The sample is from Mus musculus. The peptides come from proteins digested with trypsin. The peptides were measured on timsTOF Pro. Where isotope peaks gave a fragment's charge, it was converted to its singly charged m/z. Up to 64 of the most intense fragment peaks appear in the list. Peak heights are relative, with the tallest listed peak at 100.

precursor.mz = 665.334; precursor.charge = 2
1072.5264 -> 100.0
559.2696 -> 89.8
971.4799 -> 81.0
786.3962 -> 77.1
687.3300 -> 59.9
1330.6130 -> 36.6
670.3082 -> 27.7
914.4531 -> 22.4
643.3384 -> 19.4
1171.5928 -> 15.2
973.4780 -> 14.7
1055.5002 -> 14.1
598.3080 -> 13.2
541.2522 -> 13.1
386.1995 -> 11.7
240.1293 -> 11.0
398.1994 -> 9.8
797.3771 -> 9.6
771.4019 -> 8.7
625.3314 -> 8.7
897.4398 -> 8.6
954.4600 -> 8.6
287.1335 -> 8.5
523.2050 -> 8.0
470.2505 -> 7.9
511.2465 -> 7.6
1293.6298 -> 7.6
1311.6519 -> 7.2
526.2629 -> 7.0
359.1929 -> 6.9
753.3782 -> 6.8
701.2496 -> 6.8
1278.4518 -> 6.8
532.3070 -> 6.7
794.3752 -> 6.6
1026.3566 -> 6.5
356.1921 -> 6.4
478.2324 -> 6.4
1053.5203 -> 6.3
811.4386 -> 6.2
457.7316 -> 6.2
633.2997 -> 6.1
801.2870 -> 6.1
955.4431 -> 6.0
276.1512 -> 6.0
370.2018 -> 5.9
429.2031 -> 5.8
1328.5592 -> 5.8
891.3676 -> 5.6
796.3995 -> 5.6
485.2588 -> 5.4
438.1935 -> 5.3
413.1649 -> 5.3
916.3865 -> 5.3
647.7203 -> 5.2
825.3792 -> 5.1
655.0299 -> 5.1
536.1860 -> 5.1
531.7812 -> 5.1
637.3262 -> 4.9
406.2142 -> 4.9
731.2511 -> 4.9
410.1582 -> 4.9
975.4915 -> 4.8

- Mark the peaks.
  276.1512 y2 +EK; 559.2696 y5 +GPE; 687.3300 y6 +Q; 786.3962 y7 +V; 914.4531 y8 +Q; 457.7316 y8²⁺; 971.4799 y9 +G; 1072.5264 y10 +T; 1171.5928 y11 +V; 359.1929 b4; 643.3384 b7 +GQV; 771.4019 b8 +Q; 541.2522 y5-H2O; 670.3082 y6-NH3; 897.4398 y8-NH3; 954.4600 y9-NH3; 1055.5002 y10-NH3; 398.1994 b5-H2O; 526.2629 b6-H2O; 625.3314 b7-H2O; 753.3782 b8-H2O; 287.1335 int TGQ; 356.1921 int QVQ; 386.1995 int VTGQ; 413.1649 int GPEE

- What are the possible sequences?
  GTVTGQVQGPEEK (99%)

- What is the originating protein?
  Acylphosphatase-2 (Acyp2, P56375), residues 53 to 65.